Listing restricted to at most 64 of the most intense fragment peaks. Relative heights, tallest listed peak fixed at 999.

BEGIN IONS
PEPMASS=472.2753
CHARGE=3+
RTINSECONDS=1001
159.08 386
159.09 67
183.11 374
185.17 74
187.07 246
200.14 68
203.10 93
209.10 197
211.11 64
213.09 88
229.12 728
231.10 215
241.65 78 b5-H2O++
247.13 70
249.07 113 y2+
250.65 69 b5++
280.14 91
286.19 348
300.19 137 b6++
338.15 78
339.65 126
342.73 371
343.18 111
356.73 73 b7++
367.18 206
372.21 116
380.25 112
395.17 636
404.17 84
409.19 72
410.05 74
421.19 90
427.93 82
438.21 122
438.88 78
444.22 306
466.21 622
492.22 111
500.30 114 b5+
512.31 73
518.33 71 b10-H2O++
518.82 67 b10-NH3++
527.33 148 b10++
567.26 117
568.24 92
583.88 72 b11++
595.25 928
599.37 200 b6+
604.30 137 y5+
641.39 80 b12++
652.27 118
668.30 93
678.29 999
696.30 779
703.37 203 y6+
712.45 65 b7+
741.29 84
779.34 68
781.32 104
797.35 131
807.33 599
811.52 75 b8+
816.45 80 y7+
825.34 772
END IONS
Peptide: SGRKAVIVKNIDD
Confidence: 0.90
Other possibilities: none
Modifications: none; Elemental formula: C60H107N19O20; Mass error: +7.1 ppm; Share of listed intensity explained: 13%; Bonds covered: 7 of 12; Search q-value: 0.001; From protein: Large ribosomal subunit protein eL27 (RPL27, P61353); Location: 19-31; Protein's organism: Homo sapiens; Residues the ladder does not order: S1-A5, K9-N10

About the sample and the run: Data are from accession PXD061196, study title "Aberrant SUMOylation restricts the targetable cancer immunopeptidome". The sample comes from Homo sapiens. Recorded for this sample: strain: Karpas-1106P; material: cells (cell line); health: primary mediastinal large B-cell lymphoma; extract: HLA class-I bound peptides (W6/32 immunopurification). Protease: none. Acquisition details: instrument Q Exactive, fragmentation HCD.